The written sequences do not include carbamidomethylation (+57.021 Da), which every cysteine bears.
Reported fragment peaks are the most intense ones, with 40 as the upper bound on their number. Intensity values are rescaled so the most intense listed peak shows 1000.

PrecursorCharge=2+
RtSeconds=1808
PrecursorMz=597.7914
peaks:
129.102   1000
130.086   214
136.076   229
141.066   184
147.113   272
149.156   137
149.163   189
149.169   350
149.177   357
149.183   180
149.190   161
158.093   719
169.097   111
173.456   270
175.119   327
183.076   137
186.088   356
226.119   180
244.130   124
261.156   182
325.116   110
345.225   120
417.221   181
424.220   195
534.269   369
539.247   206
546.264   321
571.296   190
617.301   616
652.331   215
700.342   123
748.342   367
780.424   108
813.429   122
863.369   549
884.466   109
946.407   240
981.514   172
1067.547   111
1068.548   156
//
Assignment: NANDKIDYNK
How sure: 0.99
Elemental formula: C50H79N15O19; Monoisotopic mass: 1193.5677 Da; Mass error: +0.5 ppm; Matched intensity: 37%; Cleavages seen: 7 of 9; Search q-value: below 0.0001; From protein: Leucine--tRNA ligase (leuS, D5REJ3); Residues: 678-687; Organism: Fusobacterium nucleatum; Precursor neutral mass: 1193.568 Da
Peak annotations: 129.10: y(1)-18, 130.09: y(1)-17, 136.08: imm Y, 147.11: y(1), 158.09: a(2), 186.09: b(2), 244.13: y(2)-17, 261.16: y(2), 424.22: y(3), 539.25: y(4), 652.33: y(5), 780.42: y(6)

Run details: This sample is of Fusobacterium nucleatum subsp. nucleatum ATCC 23726 origin. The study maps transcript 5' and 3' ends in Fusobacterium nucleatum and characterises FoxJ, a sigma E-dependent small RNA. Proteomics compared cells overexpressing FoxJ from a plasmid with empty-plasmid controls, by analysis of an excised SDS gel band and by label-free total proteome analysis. Experimental condition: strain: ATCC 23726; material: cells; genome: NZ_CP028109.1. Digest: trypsin. Mass spectrometer Orbitrap Fusion, fragmentation HCD.